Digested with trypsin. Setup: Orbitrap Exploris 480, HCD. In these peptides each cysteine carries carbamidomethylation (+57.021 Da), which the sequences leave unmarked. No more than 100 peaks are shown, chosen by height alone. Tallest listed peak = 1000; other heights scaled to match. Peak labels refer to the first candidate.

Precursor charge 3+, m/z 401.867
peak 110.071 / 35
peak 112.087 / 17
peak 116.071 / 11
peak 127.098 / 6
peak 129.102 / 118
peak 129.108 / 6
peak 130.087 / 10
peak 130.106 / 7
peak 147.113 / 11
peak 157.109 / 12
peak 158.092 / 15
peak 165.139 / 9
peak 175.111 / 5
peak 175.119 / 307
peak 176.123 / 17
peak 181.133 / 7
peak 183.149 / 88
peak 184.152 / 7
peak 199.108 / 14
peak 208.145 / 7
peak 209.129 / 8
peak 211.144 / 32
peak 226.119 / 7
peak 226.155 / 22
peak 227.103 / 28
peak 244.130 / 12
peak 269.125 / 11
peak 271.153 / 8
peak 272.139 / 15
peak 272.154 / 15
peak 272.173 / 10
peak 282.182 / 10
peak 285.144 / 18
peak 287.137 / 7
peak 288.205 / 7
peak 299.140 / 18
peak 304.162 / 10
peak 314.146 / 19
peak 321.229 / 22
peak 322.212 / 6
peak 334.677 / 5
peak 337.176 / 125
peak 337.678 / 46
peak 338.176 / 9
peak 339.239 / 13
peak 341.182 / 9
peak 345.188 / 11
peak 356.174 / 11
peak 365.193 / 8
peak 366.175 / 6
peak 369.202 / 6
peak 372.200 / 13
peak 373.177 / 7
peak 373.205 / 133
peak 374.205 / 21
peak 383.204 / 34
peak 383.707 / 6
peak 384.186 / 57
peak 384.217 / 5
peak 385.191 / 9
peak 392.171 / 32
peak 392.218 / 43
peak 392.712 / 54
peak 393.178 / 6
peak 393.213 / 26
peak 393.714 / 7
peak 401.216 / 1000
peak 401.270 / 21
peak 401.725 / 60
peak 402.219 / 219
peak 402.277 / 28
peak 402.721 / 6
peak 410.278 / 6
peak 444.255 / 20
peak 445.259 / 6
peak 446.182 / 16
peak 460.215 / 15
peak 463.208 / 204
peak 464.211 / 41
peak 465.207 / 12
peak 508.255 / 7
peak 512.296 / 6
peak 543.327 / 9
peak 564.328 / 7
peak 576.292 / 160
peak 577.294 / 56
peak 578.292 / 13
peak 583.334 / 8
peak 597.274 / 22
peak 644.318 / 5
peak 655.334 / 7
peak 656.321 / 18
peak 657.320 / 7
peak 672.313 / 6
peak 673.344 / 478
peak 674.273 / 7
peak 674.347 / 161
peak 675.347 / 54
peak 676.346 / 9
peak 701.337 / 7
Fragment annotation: y1 at 175.119, y4 at 508.255, y5 2+ at 304.162, b4 at 460.215, b5 at 597.274, b5 2+ at 299.140, y1-H2O at 157.109, y1-NH3 at 158.092, y4-CH4SO at 444.255, y5-CH4SO at 543.327, b2-NH3 at 269.125, a3 at 345.188, imm H at 110.071, imm R-NH3 at 112.087, y1 isotope at 176.123, y4-CH4SO isotope at 445.259
Shortlist:
1) RESSHVVSM(ox)R (0.85)
Monoisotopic mass: 1202.5826 Da
Bonds covered: 4 of 9
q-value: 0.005